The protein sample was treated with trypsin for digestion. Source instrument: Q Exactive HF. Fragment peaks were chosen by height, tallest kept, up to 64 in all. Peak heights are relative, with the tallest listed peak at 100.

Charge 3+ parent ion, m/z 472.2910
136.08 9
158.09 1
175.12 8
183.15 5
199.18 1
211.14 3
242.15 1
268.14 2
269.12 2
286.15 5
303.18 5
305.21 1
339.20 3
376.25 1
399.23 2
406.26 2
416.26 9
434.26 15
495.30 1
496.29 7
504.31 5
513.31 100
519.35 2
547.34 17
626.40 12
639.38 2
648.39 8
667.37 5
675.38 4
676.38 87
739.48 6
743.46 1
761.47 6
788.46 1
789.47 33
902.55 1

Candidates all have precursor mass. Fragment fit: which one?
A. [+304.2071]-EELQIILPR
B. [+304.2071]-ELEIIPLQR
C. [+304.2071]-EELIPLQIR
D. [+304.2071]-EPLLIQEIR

[+304.2071]-ELEIIPLQR, labeled B. Matched b and y ions: 4 for A, 11 for B, 7 for C and 2 for D.

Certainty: 0.99
Peaks accounted for: 158.09 y1-NH3 | 175.12 y1 | 183.15 IP-CO internal | 211.14 IP internal | 242.15 LQ internal | 286.15 y2-NH3 | 303.18 y2 | 305.21 cleaved tag | 339.20 PLQ internal | 399.23 y3-NH3 | 406.26 a1 | 416.26 y3 | 434.26 b1 | 495.30 y4-H2O | 496.29 y4-NH3 | 513.31 y4 | 519.35 a2 | 547.34 b2 | 626.40 y5 | 648.39 a3 | 676.38 b3 | 739.48 y6 | 761.47 a4 | 789.47 b4 | 902.55 b5